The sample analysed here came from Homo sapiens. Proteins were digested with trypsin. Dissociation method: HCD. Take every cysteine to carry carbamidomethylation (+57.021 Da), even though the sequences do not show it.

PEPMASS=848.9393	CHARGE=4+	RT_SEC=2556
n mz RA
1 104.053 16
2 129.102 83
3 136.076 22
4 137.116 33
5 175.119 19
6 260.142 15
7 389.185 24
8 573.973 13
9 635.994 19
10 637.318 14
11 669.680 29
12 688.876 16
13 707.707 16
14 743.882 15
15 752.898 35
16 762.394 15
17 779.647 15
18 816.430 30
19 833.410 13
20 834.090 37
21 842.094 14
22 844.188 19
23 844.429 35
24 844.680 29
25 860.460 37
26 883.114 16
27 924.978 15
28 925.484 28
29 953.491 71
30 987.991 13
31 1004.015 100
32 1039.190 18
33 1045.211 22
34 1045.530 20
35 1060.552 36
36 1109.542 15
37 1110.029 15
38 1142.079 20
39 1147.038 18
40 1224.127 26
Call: MKETQKSIYYITGESKEQVANSAFVERVR selected as M+1, 90%
Modifications: none; Elemental formula: C148H239N41O48S; Explained intensity: 58%; Backbone bonds with an ion: 12 of 28; From protein: Heat shock protein HSP 90-beta (HSP90AB1, P08238); Species: Homo sapiens; Measured neutral mass: 3391.728 Da (M+1 peak)
Matched peaks:
y18(2+)	1004.015
y17(2+)	953.491
y15(2+)	860.460
y19(2+)	1060.552
y13(2+)	752.898
precursor-NH3(4+)	844.429
precursor-NH3(4+) isotope	844.680
y18(3+)	669.680
y24(3+)	925.484
b3	389.185
imm Y	136.076
y20(2+)	1142.079
y1	175.119
precursor-H2O(4+)	844.188
y17(3+)	635.994
imm M	104.053
b12(2+)	743.882
y16(2+)	924.978
b2	260.142
y15(3+)	573.973
b7	833.410